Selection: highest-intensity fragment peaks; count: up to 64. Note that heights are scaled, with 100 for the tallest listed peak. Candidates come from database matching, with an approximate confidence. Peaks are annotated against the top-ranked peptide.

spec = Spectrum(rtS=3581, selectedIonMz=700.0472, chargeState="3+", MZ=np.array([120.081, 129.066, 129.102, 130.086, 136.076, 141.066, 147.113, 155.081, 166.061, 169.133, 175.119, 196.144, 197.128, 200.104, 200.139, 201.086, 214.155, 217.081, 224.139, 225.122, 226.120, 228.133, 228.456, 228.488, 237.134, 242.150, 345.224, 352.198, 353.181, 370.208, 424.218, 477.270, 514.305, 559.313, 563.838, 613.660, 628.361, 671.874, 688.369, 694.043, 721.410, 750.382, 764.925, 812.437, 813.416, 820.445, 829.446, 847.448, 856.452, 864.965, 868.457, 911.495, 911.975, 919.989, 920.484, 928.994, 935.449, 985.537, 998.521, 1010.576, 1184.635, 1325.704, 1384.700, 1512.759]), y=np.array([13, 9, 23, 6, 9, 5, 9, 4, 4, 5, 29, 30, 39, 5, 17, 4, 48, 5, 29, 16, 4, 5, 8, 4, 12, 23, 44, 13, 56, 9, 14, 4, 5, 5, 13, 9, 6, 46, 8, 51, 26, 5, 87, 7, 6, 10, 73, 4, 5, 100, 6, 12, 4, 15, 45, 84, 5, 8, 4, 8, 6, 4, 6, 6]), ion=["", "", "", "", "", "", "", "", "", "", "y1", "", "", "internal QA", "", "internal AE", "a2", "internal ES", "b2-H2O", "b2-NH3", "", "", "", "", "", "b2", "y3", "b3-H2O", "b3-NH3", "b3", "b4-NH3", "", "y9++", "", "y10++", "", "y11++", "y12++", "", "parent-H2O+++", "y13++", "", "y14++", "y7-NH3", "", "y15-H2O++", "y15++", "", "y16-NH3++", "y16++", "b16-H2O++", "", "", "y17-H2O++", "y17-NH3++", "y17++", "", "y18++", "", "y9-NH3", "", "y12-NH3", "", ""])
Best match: QLQAESVSEVVVNRVDVAR
Confidence in the match: 99%
Calculated monoisotopic mass: 2097.1178 Da
Matched intensity: 75%
Cleavages seen: 12 of 18
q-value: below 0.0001
From protein: DNA-directed RNA polymerase, mitochondrial (POLRMT, O00411)
Position in protein: 72-90
Protein's organism: Homo sapiens

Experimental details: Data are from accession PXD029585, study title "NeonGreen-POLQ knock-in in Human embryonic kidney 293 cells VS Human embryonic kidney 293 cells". Organism: Homo sapiens. Experimental condition: strain: HEK-293T; material: nuclear extract; extract: mNeonGreen-Trap immunoprecipitation. Peptides were generated by digestion with trypsin. Acquired on Orbitrap Exploris 480 with HCD.